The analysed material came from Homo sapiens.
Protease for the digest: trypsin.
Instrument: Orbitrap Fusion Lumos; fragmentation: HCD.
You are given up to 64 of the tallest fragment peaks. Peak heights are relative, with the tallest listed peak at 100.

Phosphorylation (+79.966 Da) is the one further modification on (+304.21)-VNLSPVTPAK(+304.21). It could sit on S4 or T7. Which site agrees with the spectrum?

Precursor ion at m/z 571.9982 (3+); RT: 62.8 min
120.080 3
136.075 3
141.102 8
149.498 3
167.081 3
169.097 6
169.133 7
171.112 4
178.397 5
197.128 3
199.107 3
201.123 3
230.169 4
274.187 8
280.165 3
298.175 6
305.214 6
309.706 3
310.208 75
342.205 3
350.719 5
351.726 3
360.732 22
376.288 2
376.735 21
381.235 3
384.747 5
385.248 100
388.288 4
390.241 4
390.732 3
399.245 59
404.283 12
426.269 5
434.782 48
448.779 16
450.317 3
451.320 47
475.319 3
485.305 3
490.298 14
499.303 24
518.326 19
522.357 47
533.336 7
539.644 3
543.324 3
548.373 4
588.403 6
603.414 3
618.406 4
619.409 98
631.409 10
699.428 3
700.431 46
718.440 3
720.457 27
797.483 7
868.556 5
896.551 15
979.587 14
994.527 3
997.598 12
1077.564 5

Modified at S4: (+304.21)-VNLS(+79.97)PVTPAK(+304.21). Localization to S4 is in line with y4^2 at 360.732, y4 at 720.457 and b6 at 994.527; localization to T7 is not.

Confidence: confident
What each peak is: 141.10 internal PA-CO, 169.10 internal PA, 169.13 internal PV-CO, 171.11 internal TP-CO, 197.13 internal PV, 199.11 internal TP, 201.12 internal VT, 280.17 internal PVT-H2O, 298.18 internal PVT, 305.21 intact tag, 310.21 y3^2, 351.73 y4-H2O^2, 360.73 y4^2, 376.29 a1, 404.28 b1, 451.32 y1, 518.33 b2, 522.36 y2, 603.41 a3, 619.41 y3, 631.41 b3, 700.43 b4-H3PO4, 720.46 y4, 797.48 b5-H3PO4, 896.55 b6-H3PO4, 994.53 b6, 997.60 b7-H3PO4, 1077.56 b7-H2O